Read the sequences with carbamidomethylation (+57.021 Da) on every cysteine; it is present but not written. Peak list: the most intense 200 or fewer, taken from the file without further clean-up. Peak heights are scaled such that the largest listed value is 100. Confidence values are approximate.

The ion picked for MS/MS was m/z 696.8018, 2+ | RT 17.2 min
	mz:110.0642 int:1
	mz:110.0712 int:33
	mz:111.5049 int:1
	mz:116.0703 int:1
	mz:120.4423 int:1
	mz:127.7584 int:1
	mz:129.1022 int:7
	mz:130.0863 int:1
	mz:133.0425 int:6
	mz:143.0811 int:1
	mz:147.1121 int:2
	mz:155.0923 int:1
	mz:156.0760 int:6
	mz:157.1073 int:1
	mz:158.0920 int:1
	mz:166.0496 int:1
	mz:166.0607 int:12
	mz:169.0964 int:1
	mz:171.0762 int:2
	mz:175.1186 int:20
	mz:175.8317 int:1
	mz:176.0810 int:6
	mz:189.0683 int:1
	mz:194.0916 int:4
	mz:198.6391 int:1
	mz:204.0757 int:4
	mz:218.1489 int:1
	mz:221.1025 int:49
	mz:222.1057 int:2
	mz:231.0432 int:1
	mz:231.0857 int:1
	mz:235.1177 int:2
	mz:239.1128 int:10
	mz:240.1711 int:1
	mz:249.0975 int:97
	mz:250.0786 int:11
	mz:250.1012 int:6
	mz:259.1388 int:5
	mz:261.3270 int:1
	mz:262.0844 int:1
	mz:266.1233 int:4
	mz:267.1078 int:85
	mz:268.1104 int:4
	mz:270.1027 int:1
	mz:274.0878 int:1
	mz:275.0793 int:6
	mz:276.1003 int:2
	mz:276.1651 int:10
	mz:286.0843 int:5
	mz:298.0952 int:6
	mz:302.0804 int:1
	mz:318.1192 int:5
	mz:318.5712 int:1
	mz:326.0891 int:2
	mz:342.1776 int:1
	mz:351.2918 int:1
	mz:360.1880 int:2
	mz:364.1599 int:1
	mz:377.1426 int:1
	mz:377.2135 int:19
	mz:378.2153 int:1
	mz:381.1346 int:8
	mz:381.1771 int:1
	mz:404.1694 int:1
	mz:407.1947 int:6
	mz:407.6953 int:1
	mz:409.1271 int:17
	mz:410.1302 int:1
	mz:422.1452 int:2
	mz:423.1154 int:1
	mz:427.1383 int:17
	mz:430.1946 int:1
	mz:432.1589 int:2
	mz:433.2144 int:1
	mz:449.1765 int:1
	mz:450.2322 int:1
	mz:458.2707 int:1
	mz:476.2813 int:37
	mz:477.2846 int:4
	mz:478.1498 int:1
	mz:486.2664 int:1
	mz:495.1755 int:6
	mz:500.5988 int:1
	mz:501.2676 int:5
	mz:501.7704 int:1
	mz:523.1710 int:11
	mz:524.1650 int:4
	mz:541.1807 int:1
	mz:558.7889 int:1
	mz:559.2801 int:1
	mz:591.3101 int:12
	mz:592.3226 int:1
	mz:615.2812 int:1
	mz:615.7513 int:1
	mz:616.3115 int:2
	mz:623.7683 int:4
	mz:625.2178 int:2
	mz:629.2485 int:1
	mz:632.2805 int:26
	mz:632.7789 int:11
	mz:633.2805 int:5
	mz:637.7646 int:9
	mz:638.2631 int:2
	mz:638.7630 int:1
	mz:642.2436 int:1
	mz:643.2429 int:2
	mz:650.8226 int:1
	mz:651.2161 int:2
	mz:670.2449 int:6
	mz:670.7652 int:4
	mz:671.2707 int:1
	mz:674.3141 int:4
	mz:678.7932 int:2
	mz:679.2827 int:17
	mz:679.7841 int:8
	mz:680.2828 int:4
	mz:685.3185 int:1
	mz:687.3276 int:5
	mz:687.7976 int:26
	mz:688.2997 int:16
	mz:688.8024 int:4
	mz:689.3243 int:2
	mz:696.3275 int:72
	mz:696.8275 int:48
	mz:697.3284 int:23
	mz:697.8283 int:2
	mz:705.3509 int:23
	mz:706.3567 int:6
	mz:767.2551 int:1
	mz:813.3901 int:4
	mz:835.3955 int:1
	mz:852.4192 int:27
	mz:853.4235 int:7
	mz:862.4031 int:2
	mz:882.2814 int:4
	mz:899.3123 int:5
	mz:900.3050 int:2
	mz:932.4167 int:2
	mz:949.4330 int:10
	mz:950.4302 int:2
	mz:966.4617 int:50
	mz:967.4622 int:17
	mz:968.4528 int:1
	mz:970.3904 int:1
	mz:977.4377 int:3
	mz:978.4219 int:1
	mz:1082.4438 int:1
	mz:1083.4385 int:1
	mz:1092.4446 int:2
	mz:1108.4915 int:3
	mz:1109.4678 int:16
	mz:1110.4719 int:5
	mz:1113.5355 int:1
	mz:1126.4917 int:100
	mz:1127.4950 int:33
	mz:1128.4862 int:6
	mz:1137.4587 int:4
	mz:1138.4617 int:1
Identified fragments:
- y1, 175.12
- y2, 276.17
- y3, 377.21
- y4, 476.28
- y5, 591.31
- y6, 705.35
- y7, 852.42
- y8, 966.46
- y9, 1126.49
- y10++, 632.28
- b2, 267.11
- b3, 427.14
- b4, 541.18
- y1-H2O, 157.11
- y1-NH3, 158.09
- y2-NH3, 259.14
- y3-NH3, 360.19
- y4-H2O, 458.27
- y7-NH3, 835.40
- y8-NH3, 949.43
- y9-H2O, 1108.49
- y9-NH3, 1109.47
- y10-NH3++, 623.77
- b2-H2O, 249.10
- b3-H2O, 409.13
- b4-H2O, 523.17
- b5-H2O, 670.24
- b7-H2O, 899.31
- a2, 239.11
- p-H2O++, 687.80
- HC-CO internal, 270.10
- CN internal, 275.08
- HC internal, 298.10
- FND internal, 377.14
- CNF internal, 422.15
- NDVT internal, 430.19
- imm H, 110.07
- imm C(cam), 133.04
- b2-H2O 13C, 250.10
- b2 13C, 268.11
- y3 13C, 378.22
- b3-H2O 13C, 410.13
- y4 13C, 477.28
- y10++ 13C, 632.78
- y10++ 13C2, 633.28
- p-H2O++ 13C, 688.30
- p-H2O++ 13C2, 688.80
- y6 13C, 706.36
- y7 13C, 853.42
- y8-NH3 13C, 950.43
- y8 13C, 967.46
- y9-NH3 13C, 1110.47
- y9 13C, 1127.50
Best hit: EHCNFNDVTTR (99%)
Modifications: only the fixed ones
Calculated mass: 1391.5888 Da
Matched intensity: 64%
Cleavages seen: 10 of 10
Taxon: Homo sapiens
Neutral mass: 1391.589 Da

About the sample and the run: The biological source of the sample is Homo sapiens. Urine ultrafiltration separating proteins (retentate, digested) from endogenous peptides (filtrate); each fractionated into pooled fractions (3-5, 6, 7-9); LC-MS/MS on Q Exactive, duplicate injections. Sample details: material: urine; clinical group: healthy; extract: protein fraction (ultrafiltration retentate, digested); fraction: fraction 6; method: LC-MS/MS, Q Exactive. Precursor fragmentation: HCD.